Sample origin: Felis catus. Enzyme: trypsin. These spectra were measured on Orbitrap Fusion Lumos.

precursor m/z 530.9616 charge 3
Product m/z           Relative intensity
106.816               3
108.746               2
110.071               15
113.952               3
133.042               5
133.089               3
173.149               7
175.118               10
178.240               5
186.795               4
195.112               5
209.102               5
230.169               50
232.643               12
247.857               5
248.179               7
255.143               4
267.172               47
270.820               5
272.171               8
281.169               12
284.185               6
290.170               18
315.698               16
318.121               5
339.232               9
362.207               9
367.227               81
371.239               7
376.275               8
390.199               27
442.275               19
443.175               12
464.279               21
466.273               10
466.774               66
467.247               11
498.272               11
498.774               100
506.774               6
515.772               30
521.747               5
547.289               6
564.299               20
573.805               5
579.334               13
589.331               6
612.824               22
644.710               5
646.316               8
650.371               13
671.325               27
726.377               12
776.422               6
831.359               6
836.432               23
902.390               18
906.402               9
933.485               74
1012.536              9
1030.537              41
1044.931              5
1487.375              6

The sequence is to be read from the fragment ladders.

With m/z 530.9616 and charge 3+, the precursor has a neutral mass of 1589.863 Da.

From the C-terminus, the y series, with water plus one proton (19.018) as its origin:
y1 175.118: +156.100 = R
y2 272.171: +97.053 = P
y3 371.239: +99.068 = V
y4 442.275: +71.036 = A
y5 579.334: +137.059 = H
y6 650.371: +71.037 = A
y ion 836.432: +186.061 = perhaps W, or A + D, or E + G (order unknown)
y ion 933.485: +97.053 = P
y ion 1030.537: +97.052 = P
What is left from the last y ion to MH+: 560.33 = a gap, left open

b series | from N-terminus | start H+ (1.007):
b1 367.227: +366.220 = H with the terminal +229.16
b2 464.279: +97.052 = P
b ion 1012.536: +548.257 = a gap, left open

Joining the ladders at b 464.279 and y 1030.537: 97.06 = P

Putting the steps together: [TMT6plex]-HPPPP[186.061]AHAVPR. This is not a full sequence.

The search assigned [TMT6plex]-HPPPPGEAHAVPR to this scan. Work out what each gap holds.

The gap of 186.061 is GE, calculated 186.064.
The peptide's calculated mass is 1589.863 Da.

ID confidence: high
Fragment matches: {"175.118": "y1", "272.171": "y2", "371.239": "y3", "442.275": "y4", "579.334": "y5", "290.170": "y5^2", "650.371": "y6", "836.432": "y8", "933.485": "y9", "467.247": "y9^2", "1030.537": "y10", "515.772": "y10^2", "564.299": "y11^2", "612.824": "y12^2", "367.227": "b1", "464.279": "b2", "232.643": "b2^2", "281.169": "b3^2", "1012.536": "b8", "506.774": "b8^2", "255.143": "y2-NH3", "339.232": "a1", "195.112": "internal-PP", "209.102": "internal-AH", "110.071": "imm H", "230.169": "whole tag"}